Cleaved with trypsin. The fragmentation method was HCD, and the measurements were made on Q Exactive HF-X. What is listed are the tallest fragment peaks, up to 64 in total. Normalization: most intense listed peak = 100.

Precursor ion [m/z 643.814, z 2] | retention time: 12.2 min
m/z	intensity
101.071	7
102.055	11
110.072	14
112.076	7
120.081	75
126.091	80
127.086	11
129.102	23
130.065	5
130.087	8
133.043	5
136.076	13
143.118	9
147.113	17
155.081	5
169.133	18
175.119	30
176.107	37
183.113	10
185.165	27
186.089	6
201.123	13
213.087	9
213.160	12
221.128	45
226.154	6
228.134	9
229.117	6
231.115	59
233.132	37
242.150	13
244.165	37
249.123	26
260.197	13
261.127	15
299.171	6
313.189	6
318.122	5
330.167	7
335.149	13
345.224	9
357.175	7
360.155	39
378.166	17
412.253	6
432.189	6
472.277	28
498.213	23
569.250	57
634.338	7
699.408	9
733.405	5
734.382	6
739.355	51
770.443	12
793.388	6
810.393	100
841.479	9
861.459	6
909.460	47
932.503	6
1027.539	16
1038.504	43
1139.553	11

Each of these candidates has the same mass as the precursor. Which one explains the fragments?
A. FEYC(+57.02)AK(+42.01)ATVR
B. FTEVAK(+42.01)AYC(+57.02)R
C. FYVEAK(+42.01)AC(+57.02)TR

B fits best. Totals of matched b and y ions: 2 for A, 11 for B and 2 for C.

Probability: 99%
Fragment matches: y1 = 175.119, y2 = 335.149, y3 = 498.213, y4 = 569.250, y5 = 739.355, y6 = 810.393, y7 = 909.460, y8 = 1038.504, y9 = 1139.553, b2 = 249.123, b3 = 378.166, y2-NH3 = 318.122, b2-H2O = 231.115, b3-H2O = 360.155, a2 = 221.128, int. EV-CO = 201.123, int. EV = 229.117, int. AK(+42.01) = 242.150, int. AK(+42.01)A = 313.189, int. TEV = 330.167, int. VAK(+42.01)A = 412.253, imm(E) = 102.055, imm(F) = 120.081, imm(K(ac)-NH3) = 126.091, imm(C(cam)) = 133.043, imm(Y) = 136.076, imm(K(ac)) = 143.118